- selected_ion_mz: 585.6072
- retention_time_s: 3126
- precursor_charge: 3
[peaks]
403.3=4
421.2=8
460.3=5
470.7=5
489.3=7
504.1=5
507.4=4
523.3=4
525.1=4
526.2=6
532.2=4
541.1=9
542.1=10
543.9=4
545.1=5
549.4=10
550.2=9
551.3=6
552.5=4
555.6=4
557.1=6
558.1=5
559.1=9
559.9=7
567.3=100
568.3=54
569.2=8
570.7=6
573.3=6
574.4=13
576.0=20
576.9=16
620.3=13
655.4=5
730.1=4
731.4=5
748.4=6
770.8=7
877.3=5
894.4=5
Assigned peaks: 489.3: y4 | 620.3: y5 +M | 748.4: y6 +Q | 894.4: b8 | 541.1: b5-H2O | 542.1: b5-NH3 | 559.1: b5 or b10-H2O^2
Peptide: DNSQNTAYLQMNSLR
Certainty: fairly high
Modified residues: none
Formula: C71H115N23O27S
Cleavages seen: 4 of 14
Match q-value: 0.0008
Precursor neutral mass: 1753.800 Da

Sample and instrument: Proteolysis: trypsin. Measured on LTQ Orbitrap Velos (CID). Fragment masses are of low resolution, good to about 0.5 m/z.